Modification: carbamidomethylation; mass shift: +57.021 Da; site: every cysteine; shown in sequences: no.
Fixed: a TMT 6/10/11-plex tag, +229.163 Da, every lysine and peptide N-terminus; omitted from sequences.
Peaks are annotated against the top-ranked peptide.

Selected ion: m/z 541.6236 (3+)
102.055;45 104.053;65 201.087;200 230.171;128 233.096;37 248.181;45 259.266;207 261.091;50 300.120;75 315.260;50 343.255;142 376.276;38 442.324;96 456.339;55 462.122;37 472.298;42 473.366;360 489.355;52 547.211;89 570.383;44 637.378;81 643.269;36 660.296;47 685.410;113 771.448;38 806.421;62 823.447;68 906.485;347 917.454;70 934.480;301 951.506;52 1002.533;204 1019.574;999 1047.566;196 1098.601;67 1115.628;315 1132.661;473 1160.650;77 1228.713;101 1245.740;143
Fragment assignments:
- 102.055: imm E
- 104.053: imm M
- 201.087: y2-H2O
- 230.171: intact tag
- 315.260: a1
- 343.255: b1
- 456.339: b2
- 570.383: b3
- 806.421: b5
- 906.485: a6
- 917.454: b6-NH3
- 934.480: b6
- 1019.574: a7
- 1047.566: b7
- 1132.661: a8
- 1160.650: b8
Possible peptides:
1) LLNDPQLILMEA with an aluminium ion in place of three protons (+23.958 Da) (unlocalised): very likely
Protein match: Dihydrolipoyllysine-residue acetyltransferase component of pyruvate dehydrogenase complex (pdhC, P21883) | Protein positions: 431-442

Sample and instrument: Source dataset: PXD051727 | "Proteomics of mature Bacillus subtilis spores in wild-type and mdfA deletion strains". Taxon: Bacillus subtilis PY79. The proteins had been digested by trypsin. The spectra were recorded on Orbitrap Fusion.